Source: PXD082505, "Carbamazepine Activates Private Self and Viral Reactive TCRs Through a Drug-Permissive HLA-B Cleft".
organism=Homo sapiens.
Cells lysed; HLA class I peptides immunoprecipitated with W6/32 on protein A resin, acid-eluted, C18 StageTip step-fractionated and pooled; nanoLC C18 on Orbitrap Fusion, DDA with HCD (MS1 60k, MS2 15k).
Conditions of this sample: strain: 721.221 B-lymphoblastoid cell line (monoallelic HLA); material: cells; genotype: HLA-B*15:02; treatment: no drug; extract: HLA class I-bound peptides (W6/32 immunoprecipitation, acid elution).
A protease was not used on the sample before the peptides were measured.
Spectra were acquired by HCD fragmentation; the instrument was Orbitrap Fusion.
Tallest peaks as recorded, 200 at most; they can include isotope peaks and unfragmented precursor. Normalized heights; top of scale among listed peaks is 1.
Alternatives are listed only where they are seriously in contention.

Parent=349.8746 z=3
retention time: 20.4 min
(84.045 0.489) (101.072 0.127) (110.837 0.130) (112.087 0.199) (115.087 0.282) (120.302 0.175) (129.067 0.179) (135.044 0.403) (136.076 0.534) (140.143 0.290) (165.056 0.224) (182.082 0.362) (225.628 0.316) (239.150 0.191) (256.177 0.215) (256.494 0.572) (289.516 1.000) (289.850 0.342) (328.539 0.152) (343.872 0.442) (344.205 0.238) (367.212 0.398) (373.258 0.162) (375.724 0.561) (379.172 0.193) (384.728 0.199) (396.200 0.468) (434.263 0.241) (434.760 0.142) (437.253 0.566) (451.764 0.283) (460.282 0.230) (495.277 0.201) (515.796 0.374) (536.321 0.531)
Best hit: QQRVVRVY
Certainty: 0.98
PTMs: none
Elemental formula: C46H78N16O12
Error: +3.3 ppm
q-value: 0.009
Taxon: Homo sapiens
Order not shown by the fragments: Q2-V4, R6-V7
Assigned peaks: 182.082 (y1) | 437.253 (y3) | 536.321 (y4) | 460.282 (y7 2+) | 451.764 (y7-NH3 2+) | 396.200 (b3-NH3) | 495.277 (b4-NH3) | 375.724 (b6-NH3 2+) | 101.072 (a1) | 343.872 (precursor-H2O 3+) | 256.177 (internal RV) | 84.045 (Imm-Q-NH3) | 112.087 (Imm-R-NH3) | 136.076 (Imm-Y) | 344.205 (precursor-H2O 3+ 13C)